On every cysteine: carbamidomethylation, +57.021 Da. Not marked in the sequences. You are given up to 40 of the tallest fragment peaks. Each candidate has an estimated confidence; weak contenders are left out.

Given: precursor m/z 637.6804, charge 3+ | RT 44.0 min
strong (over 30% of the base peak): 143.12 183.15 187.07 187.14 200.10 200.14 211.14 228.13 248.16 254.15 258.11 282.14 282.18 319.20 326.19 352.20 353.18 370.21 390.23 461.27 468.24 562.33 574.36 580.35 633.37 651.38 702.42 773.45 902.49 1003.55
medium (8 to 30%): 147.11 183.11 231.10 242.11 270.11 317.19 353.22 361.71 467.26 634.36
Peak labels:
- y1, 147.11
- y2, 248.16
- y3, 319.20
- y4, 390.23
- y5, 461.27
- y6, 574.36
- y7, 702.42
- y8, 773.45
- y9, 902.49
- y10, 1003.55
- b2, 228.13
- b4, 370.21
- b5, 467.26
- b6, 580.35
- b7, 651.38
- b3-NH3, 282.14
- b4-H2O, 352.20
- b6-H2O, 562.33
- b7-H2O, 633.37
- a2, 200.14
- int(PL-CO), 183.15
- int(AD), 187.07
- int(AQ), 200.10
- int(PL), 211.14
- int(TE), 231.10
- int(AAD), 258.11
- int(APL), 282.18
- int(AAPL), 353.22
- int(PLAAD), 468.24
Sequence: QVAAPLAADATEAQIAAATK (prob. 0.99)
Monoisotopic mass: 1910.0109 Da; Error: +4.4 ppm; Share of listed intensity explained: 79%; Precursor neutral mass: 1910.019 Da

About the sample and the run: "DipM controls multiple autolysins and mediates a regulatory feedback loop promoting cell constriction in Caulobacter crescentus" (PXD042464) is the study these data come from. Sample source (organism): Caulobacter vibrioides. Recorded for this sample: strain: NA1000 derivative; material: cells; extract: anti-FLAG co-immunoprecipitation after formaldehyde crosslinking. Proteolysis: trypsin. Recorded with HCD fragmentation (instrument: Q Exactive Plus).